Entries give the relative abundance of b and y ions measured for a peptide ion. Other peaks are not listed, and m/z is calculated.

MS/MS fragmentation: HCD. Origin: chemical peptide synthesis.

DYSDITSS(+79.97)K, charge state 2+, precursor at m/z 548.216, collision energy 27
147.113 30 y1+
279.098 370 b2+
314.111 20 y2+
366.130 90 b3+
401.143 40 y3+
481.157 70 b4+
502.191 190 y4+
594.241 20 b5+
615.275 130 y5+
695.288 20 b6+
730.302 220 y6+
817.334 999 y7+

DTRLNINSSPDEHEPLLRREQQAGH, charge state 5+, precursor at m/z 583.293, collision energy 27
156.077 119 y1+
217.082 65 b2+
284.135 11 y3+
300.659 33 b5++
357.201 11 b6++
373.183 22 b3+
414.222 43 b7++
435.578 33 y11+++
457.738 54 b8++
486.267 11 b4+
501.254 22 b9++
524.278 22 y13+++
567.292 109 y14+++
600.310 206 b5+
605.635 152 y15+++
637.986 999 y16+++
652.863 33 y11++
666.996 130 y17+++
696.007 152 y18+++
696.687 76 b18+++
713.394 119 b6+
717.384 22 y12++
734.021 43 y19+++
785.914 43 y13++
827.437 33 b7+
850.435 43 y14++
907.948 43 y15++
914.469 22 b8+
956.475 43 y16++
1001.501 33 b9+

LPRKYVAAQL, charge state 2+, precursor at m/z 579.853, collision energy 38
132.102 260 y1+
211.144 40 b2+
260.160 210 y2+
329.705 80 b5++
331.198 70 y3+
367.245 180 b3+
379.240 90 b6++
414.758 240 b7++
450.277 250 b8++
495.340 180 b4+
514.306 110 b9++
523.311 90 y9++
658.404 410 b5+
757.472 659 b6+
828.509 939 b7+
899.546 999 b8+
1027.605 160 b9+
1045.615 130 y9+

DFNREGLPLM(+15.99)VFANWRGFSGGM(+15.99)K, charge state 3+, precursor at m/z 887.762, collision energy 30
147.113 416 y1+
294.148 42 y2+
351.170 83 y3+
408.191 83 y4+
416.701 42 b7++
465.227 333 b8++
495.223 83 y5+
521.250 42 y9++
521.769 208 b9++
533.247 83 b4+
578.272 83 y10++
595.287 333 b10++
613.790 83 y11++
644.821 125 b11++
687.325 250 y12++
699.313 83 y7+
718.356 83 b12++
719.311 83 b6+
736.859 125 y13++
810.377 125 y14++
832.395 999 b7+
855.414 166 y8+
915.445 83 y16++
981.986 83 b16++
1000.498 83 y18++
1041.493 83 y9+
1042.532 291 b9+
1084.031 166 b18++
1127.547 83 b19++
1155.536 125 y10+
1184.568 125 b21++
1189.567 166 b10+
1226.573 250 y11+
1373.642 83 y12+

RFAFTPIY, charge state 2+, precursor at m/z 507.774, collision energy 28
182.081 669 y1+
295.165 20 y2+
312.169 70 b5++
360.695 80 b6++
375.214 10 b3+
392.218 160 y3+
493.266 20 y4+
522.282 80 b4+
623.330 999 b5+
833.467 619 b7+